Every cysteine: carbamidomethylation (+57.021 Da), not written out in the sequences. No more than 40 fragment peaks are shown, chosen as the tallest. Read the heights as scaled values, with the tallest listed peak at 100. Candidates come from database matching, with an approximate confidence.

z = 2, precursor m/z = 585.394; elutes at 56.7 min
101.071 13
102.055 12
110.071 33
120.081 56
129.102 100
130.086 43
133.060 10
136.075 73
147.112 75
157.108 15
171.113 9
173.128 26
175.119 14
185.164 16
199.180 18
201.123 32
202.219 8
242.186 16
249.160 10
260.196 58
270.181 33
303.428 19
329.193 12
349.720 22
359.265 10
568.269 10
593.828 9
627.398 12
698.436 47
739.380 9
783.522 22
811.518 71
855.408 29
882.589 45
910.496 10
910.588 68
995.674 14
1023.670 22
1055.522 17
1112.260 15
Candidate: RPFLIAIVLK - 99%
Modified residues: none | Molecular formula: C58H100N14O11 | Precursor neutral mass: 1168.773 Da | Specificity: one end was not made by the enzyme
Assigned peaks: Imm-F = 120.081; y(1)-H2O = 129.102; y(1)-NH3 = 130.086; y(1) = 147.112; y(2)-H2O = 242.186; y(2) = 260.196; b(6)²⁺ = 349.720; y(3) = 359.265; b(5) = 627.398; b(6) = 698.436; a(7) = 783.522; b(7) = 811.518; a(8) = 882.589; b(8) = 910.588; a(9) = 995.674; b(9) = 1023.670

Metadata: The protease used was trypsin. The mass spectrometer used for acquisition was Q Exactive HF-X.